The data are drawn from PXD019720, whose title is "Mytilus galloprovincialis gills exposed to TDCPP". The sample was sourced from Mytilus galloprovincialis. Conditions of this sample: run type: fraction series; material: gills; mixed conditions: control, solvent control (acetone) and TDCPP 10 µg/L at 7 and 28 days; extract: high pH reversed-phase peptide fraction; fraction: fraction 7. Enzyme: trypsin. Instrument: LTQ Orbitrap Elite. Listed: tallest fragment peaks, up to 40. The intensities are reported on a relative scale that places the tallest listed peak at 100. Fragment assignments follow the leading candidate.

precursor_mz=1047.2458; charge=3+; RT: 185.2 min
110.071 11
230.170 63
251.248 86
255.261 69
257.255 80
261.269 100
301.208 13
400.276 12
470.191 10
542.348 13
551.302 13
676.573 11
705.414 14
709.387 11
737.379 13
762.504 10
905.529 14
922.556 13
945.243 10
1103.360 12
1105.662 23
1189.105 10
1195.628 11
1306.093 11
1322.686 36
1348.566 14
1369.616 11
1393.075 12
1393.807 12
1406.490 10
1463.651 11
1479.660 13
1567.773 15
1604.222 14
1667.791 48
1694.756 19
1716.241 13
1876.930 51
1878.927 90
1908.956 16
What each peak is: 230.170 (cleaved tag) | 400.276 (b2) | 542.348 (b4) | 705.414 (b5) | 905.529 (b7) | 1322.686 (y11) | 1667.791 (y14)
Shortlist:
- [+229.1629]-GLAAYSLK[+229.1629]PITEDQAQIMSNYVLR (fairly confident, 90%)
Modified residues: a TMT 6/10/11-plex tag on the N-terminus and a TMT 6/10/11-plex tag on K8 | Chemical formula: C135[13C]8H233N33[15N]2O41S | Error: +0.1 ppm | Cleavages seen: 6 of 23 | Order not shown by the fragments: G1-L2, S6-L7, K8-I10, T11-D13, Q14-R24